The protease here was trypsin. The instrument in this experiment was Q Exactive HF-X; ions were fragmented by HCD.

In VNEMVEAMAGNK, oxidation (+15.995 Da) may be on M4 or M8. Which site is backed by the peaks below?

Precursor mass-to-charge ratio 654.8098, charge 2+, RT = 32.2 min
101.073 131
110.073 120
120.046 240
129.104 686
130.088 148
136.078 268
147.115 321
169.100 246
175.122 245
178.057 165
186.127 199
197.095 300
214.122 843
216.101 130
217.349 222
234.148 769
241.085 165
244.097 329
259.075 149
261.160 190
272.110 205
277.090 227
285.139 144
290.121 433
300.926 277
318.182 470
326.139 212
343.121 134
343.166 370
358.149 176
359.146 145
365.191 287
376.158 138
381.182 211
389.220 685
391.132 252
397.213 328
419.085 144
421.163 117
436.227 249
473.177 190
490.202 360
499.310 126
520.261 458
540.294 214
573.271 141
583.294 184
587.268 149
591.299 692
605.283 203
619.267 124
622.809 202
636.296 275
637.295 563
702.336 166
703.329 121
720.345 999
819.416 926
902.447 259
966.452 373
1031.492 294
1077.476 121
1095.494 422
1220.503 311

The modification lies on M4, hence VNEM[Oxidation]VEAMAGNK. ion(s): y6 at 591.299, y7 at 720.345 and y8 at 819.416 | fits: M4 | does not fit: M8.

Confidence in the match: very high, 99%
Ion assignments:
| m/z | ion |
|---|---|
| 147.115 | y1 |
| 261.160 | y2 |
| 318.182 | y3 |
| 389.220 | y4 |
| 520.261 | y5 |
| 591.299 | y6 |
| 720.345 | y7 |
| 819.416 | y8 |
| 966.452 | y9 |
| 1095.494 | y10 |
| 214.122 | b2 |
| 343.166 | b3 |
| 490.202 | b4 |
| 129.104 | y1-H2O |
| 130.088 | y1-NH3 |
| 702.336 | y7-H2O |
| 902.447 | y9-CH4SO |
| 1031.492 | y10-CH4SO |
| 197.095 | b2-NH3 |
| 326.139 | b3-NH3 |
| 473.177 | b4-NH3 |
| 186.127 | a2 |
| 622.809 | precursor-CH4SO²⁺ |
| 216.101 | internal NE-CO |
| 244.097 | internal NE |
| 277.090 | internal EM[Oxidation] |
| 358.149 | internal EM[Oxidation]V-H2O |
| 376.158 | internal EM[Oxidation]V |
| 391.132 | internal NEM[Oxidation] |